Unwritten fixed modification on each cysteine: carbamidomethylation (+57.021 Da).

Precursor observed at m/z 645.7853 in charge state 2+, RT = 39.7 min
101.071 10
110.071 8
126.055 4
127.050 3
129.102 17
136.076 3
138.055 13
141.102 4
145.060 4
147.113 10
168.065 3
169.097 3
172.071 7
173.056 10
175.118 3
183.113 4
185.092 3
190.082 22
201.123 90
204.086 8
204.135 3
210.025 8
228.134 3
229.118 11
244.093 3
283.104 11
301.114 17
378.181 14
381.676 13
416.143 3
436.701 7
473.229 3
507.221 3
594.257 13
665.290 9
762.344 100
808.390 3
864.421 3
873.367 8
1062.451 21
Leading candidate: DIN[Deamidated]GQPASECAK
Match probability: 0.95
Lower-ranked matches: DINGQ[Deamidated]PASECAK [0.05]
Same sequence; the site is what is uncertain.
Modified residues: deamidation on N3
Formula: C51H83N15O22S
Mass error: +0.2 ppm
Backbone bonds with an ion: 7 of 11
Observed mass: 1289.556 Da
Residues whose order the peaks leave open: D1-I2, N3-Q5, C10-A11
Fragment assignments (top candidate): 147.113 -> y1 | 378.181 -> y3 | 507.221 -> y4 | 594.257 -> y5 | 665.290 -> y6 | 762.344 -> y7 | 381.676 -> y7^2 | 1062.451 -> y10 | 229.118 -> b2 | 129.102 -> y1-H2O | 436.701 -> y8-H2O^2 | 201.123 -> a2 | 141.102 -> int(PA-CO) | 145.060 -> int(N[Deamidated]G-CO) | 169.097 -> int(PA) | 173.056 -> int(N[Deamidated]G) | 301.114 -> int(N[Deamidated]GQ) | 101.071 -> Imm-Q

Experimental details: Derived from Homo sapiens. Enzyme: trypsin. Peptides were fragmented with HCD.